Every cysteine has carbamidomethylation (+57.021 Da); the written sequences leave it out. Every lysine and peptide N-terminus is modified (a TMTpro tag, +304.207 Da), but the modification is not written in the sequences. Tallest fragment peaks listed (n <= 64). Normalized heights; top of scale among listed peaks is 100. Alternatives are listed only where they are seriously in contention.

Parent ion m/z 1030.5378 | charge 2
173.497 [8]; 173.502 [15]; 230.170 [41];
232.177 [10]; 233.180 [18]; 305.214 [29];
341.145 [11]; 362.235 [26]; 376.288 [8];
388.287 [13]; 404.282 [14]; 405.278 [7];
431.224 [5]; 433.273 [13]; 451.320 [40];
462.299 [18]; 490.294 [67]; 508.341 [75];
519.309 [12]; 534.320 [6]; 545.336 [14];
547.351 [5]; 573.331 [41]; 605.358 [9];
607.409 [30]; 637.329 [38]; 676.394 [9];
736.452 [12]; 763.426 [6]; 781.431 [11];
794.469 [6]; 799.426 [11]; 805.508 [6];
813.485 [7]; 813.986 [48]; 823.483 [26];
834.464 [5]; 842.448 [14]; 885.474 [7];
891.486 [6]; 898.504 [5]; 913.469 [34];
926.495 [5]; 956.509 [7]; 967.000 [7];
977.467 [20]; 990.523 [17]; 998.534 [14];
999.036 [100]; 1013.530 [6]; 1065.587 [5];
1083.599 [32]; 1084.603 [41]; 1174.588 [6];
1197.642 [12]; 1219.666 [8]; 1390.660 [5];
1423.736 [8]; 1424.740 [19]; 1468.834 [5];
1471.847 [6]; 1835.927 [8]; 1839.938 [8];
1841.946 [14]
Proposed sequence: GQM[Oxidation]PENPYSEVGK [near certain, 99%]
Calculated monoisotopic mass: 2059.0541 Da
Intensity explained: 52%
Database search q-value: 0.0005
Annotated peaks:
305.214 tag ion
341.145 internal PEN
362.235 b1
451.320 y1
462.299 a2
490.294 b2
508.341 y2
573.331 b3-64
607.409 y3
637.329 b3
736.452 y4
799.426 b5-64
823.483 y5
913.469 b6-64
977.467 b6
998.534 precursor-64(2+)
1065.587 y7-18
1083.599 y7
1084.603 y7 13C
1197.642 y8
1423.736 y10

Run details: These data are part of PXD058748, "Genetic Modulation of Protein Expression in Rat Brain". Organism: Rattus norvegicus. Conditions of this sample: material: whole brain. The proteins had been digested by trypsin. Acquisition details: instrument Orbitrap Fusion, fragmentation HCD.